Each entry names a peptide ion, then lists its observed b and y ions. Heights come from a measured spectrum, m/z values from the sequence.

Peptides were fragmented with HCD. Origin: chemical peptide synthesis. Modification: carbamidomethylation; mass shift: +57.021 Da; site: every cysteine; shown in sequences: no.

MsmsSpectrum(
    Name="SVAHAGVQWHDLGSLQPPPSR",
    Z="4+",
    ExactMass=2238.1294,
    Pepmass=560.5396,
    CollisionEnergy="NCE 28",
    mz=[175.119, 187.108, 228.632, 277.158, 359.204, 395.204, 456.257, 466.241, 482.569, 523.262, 537.267, 553.309, 594.781, 622.331, 651.323, 679.834, 681.368, 723.350, 750.389, 779.892, 843.921, 936.469, 1073.528],
    intensity=[2, 1, 7, 38, 8, 3, 24, 4, 2, 3, 2, 100, 10, 3, 8, 15, 2, 52, 2, 11, 12, 2, 1],
    assignment=["y1", "b2", "y4++", "y5++", "y3", "b4", "y4", "b5", "b14+++", "b6", "b10++", "y5", "b11++", "b7", "b12++", "b13++", "y6", "b14++", "b8", "b15++", "b16++", "b9", "b10"]
)

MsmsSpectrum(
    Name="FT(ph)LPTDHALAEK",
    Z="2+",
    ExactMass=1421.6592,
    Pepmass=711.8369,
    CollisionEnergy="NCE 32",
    mz=[147.113, 276.155, 329.090, 347.193, 442.727, 460.277, 491.254, 531.314, 547.796, 668.373, 783.400, 884.447, 981.500, 1094.584],
    intensity=[7, 4, 2, 8, 1, 4, 42, 6, 9, 14, 6, 12, 100, 5],
    assignment=["y1", "y2", "b2", "y3", "y8++", "y4", "y9++", "y5", "y10++", "y6", "y7", "y8", "y9", "y10"]
)

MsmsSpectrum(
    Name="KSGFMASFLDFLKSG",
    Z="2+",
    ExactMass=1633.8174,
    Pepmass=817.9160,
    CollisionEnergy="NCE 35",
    mz=[163.071, 216.134, 273.156, 291.166, 404.250, 420.224, 542.760, 551.265, 551.319, 622.302, 666.346, 709.334, 780.400, 856.402, 969.486, 1013.530, 1084.513, 1215.608, 1231.582, 1344.666],
    intensity=[4, 18, 14, 100, 14, 11, 7, 11, 7, 21, 7, 18, 11, 21, 14, 7, 68, 4, 32, 18],
    assignment=["y2", "b2", "b3", "y3", "y4", "b4", "b10++", "b5", "y5", "b6", "y6", "b7", "b14++", "b8", "b9", "y9", "b10", "y11", "b11", "b12"]
)

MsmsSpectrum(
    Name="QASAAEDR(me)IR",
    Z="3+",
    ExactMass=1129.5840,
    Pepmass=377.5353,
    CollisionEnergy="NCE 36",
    mz=[175.119, 200.103, 229.664, 287.177, 288.203, 351.698, 387.217, 422.735, 458.320, 466.251, 501.770, 773.426],
    intensity=[71, 2, 90, 72, 25, 16, 100, 67, 3, 82, 16, 3],
    assignment=["y1", "b2", "y3++", "y4++", "y2", "y5++", "y6++", "y7++", "y3", "y8++", "y9++", "y6"]
)

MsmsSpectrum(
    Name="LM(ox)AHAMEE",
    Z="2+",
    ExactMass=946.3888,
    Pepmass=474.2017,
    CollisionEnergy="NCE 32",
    mz=[148.060, 235.115, 261.127, 270.634, 277.103, 332.164, 336.154, 400.675, 469.223, 540.260, 616.240, 671.300, 687.277, 800.343, 834.312],
    intensity=[100, 16, 7, 29, 7, 6, 7, 6, 46, 91, 11, 46, 37, 22, 17],
    assignment=["y1", "b4++", "b2", "b5++", "y2", "b3", "b6++", "b7++", "b4", "b5", "y5", "b6", "y6", "b7", "y7"]
)

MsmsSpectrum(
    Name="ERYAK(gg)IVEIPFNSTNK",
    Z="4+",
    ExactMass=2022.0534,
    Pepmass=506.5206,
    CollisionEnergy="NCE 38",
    mz=[147.113, 225.121, 261.156, 282.143, 286.151, 362.203, 381.698, 404.203, 438.240, 449.235, 487.775, 520.251, 552.296, 563.278, 608.838, 710.347, 762.389, 807.400, 875.473, 974.542, 1103.584],
    intensity=[31, 5, 51, 4, 12, 36, 12, 38, 16, 68, 12, 44, 23, 100, 8, 57, 55, 64, 43, 15, 45],
    assignment=["y1", "y4++", "y2", "y5++", "b2", "y3", "b5++", "y7++", "b6++", "y4", "b7++", "b4", "b8++", "y5", "b9++", "y6", "b5", "y7", "b6", "b7", "b8"]
)

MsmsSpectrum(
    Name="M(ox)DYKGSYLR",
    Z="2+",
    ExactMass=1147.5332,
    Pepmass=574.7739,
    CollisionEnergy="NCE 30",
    mz=[175.119, 263.070, 288.203, 362.211, 426.133, 443.743, 451.266, 501.256, 538.298, 595.320, 698.281, 723.415, 886.478, 974.429, 1001.505],
    intensity=[21, 30, 7, 8, 20, 44, 4, 9, 10, 100, 1, 42, 22, 2, 8],
    assignment=["y1", "b2", "y2", "y6++", "b3", "y7++", "y3", "y8++", "y4", "y5", "b6", "y6", "y7", "b8", "y8"]
)

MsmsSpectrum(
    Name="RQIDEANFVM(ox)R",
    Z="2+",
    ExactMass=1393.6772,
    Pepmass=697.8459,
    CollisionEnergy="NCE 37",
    mz=[175.119, 285.167, 398.251, 487.738, 513.278, 642.321, 713.358, 827.401, 974.469, 1073.537],
    intensity=[100, 9, 7, 6, 99, 37, 32, 87, 53, 19],
    assignment=["y1", "b2", "b3", "b8++", "b4", "b5", "b6", "b7", "b8", "b9"]
)

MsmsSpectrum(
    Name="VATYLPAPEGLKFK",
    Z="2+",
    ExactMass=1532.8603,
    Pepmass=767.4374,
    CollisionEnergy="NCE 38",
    mz=[147.113, 171.113, 272.160, 294.181, 409.742, 422.276, 435.224, 445.261, 493.787, 535.360, 548.308, 592.382, 721.424, 818.477, 889.514, 986.567, 1099.651, 1262.714, 1363.762],
    intensity=[7, 55, 75, 22, 15, 31, 7, 2, 5, 8, 2, 30, 5, 89, 18, 100, 12, 3, 2],
    assignment=["y1", "b2", "b3", "y2", "y7++", "y3", "b4", "y8++", "y9++", "y4", "b5", "y5", "y6", "y7", "y8", "y9", "y10", "y11", "y12"]
)

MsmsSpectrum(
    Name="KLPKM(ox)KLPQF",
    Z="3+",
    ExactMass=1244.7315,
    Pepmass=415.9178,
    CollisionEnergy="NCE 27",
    mz=[166.086, 242.186, 294.145, 339.239, 391.198, 428.278, 454.257, 467.334, 476.804, 502.784, 504.282, 540.834, 559.326, 614.369, 632.377, 779.412, 855.548],
    intensity=[100, 14, 2, 2, 14, 8, 2, 3, 12, 36, 3, 33, 13, 16, 4, 3, 5],
    assignment=["y1", "b2", "y2", "b3", "y3", "b7++", "y7++", "b4", "b8++", "y8++", "y4", "b9++", "y9++", "b5", "y5", "y6", "b7"]
)

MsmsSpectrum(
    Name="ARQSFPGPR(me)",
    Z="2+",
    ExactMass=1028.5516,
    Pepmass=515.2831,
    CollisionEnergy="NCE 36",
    mz=[189.135, 220.634, 228.146, 286.187, 343.209, 356.204, 440.262, 443.236, 479.764, 587.330, 590.305, 674.362, 744.379, 802.421, 841.432],
    intensity=[45, 9, 29, 10, 11, 4, 100, 17, 10, 27, 74, 62, 84, 79, 17],
    assignment=["y1", "y4++", "b2", "y2", "y3", "b3", "y4", "b4", "y8++", "y5", "b5", "y6", "b7", "y7", "b8"]
)

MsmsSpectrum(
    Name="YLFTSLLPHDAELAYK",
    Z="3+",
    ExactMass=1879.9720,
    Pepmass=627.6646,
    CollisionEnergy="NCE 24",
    mz=[147.113, 277.155, 424.223, 473.735, 522.261, 578.803, 635.346, 678.862, 729.385, 802.920, 809.404, 859.462, 1043.516, 1156.600],
    intensity=[3, 34, 3, 2, 14, 7, 7, 18, 25, 100, 2, 10, 31, 6],
    assignment=["y1", "b2", "b3", "y8++", "y9++", "y10++", "y11++", "y12++", "y13++", "y14++", "y7", "y15++", "y9", "y10"]
)